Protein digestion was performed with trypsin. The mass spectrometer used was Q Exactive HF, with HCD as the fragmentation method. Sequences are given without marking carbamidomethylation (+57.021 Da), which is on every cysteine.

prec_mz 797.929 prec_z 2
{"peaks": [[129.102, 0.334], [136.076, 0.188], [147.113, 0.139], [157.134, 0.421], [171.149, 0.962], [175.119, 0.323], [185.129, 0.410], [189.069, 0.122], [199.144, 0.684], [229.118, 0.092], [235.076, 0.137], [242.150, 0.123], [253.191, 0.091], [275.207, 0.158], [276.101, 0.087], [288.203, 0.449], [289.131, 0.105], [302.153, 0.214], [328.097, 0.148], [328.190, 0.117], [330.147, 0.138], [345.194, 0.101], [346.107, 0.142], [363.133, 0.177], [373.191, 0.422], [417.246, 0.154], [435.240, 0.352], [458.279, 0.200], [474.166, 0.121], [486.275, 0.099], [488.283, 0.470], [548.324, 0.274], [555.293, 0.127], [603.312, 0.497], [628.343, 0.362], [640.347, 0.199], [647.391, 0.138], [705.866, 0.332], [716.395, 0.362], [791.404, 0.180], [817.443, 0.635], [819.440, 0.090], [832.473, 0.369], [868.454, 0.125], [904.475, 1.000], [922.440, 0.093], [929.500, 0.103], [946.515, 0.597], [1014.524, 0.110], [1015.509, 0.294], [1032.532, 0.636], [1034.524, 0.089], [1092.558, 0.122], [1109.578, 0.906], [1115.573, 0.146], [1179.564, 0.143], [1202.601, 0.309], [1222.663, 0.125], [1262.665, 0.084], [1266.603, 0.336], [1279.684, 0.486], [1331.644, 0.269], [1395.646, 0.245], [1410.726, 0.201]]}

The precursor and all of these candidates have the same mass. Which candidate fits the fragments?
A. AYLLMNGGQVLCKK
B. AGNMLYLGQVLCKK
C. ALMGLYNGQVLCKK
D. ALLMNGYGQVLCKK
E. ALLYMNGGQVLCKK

Option C, ALMGLYNGQVLCKK. In terms of matched b and y ions, the counts are 6 for A, 6 for B, 17 for C, 9 for D and 9 for E.

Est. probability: 0.99
Marked peaks:
ion	m/z
y1	147.113
y2	275.207
y3	435.240
y4	548.324
y5	647.391
y7	832.473
y8	946.515
y9	1109.578
y9^2+	555.293
y10	1222.663
y11	1279.684
y11^2+	640.347
y12	1410.726
y12^2+	705.866
b2	185.129
b4	373.191
b5	486.275
y1-H2O	129.102
y9-NH3	1092.558
y11-NH3	1262.665
a2	157.134
a4	345.194
a5	458.279
int LMG	302.153
immonium Y	136.076
Probably mixed in: VVESM(ox)QSTLDAEIR [z=2] - y1 175.119, b2 199.144, y2 288.203, b3 328.190, y3 417.246, y4 488.283, y5 603.312, y6 716.395, y7 817.443, y8 904.475, y9 1032.532, y10 1179.564, y11 1266.603, y12 1395.646